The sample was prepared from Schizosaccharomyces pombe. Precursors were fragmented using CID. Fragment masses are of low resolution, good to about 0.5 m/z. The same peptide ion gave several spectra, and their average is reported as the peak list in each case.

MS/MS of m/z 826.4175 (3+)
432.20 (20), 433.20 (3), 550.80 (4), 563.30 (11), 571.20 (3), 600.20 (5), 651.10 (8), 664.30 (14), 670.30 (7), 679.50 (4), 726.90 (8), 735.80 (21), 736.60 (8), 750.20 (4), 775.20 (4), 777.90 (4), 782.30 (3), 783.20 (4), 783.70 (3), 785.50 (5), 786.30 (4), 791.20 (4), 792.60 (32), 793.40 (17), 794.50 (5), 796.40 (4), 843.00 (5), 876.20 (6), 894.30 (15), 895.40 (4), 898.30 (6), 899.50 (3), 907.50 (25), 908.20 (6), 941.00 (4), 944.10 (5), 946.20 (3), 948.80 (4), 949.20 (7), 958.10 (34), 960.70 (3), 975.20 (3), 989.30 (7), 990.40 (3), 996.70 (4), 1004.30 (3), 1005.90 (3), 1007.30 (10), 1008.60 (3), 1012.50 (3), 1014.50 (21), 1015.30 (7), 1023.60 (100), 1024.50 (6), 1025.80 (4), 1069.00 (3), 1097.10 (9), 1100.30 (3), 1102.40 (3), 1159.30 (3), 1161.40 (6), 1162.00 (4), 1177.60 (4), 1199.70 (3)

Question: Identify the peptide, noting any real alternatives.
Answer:
1. RPASSIDPYLVTGIITETMFEH 0.99

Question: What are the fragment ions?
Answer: y3 432.20; y3+i 433.20; y4 563.30; y5 664.30; b13^2 679.50; b14-H2O^2 726.90; b14^2 735.80; b15^2 792.60; b16^2 843.00; y7 894.30; y7+i 895.40; b17^2 907.50; b18^2 958.10; y8 1007.30; b19-H2O^2 1014.50; b19^2 1023.60; b20^2 1097.10; y10 1177.60; b11 1199.70

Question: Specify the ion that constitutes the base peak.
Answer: m/z 1023.60 = b19^2; the first 19 residues (RPASSIDPYLVTGIITETM), charge 2+.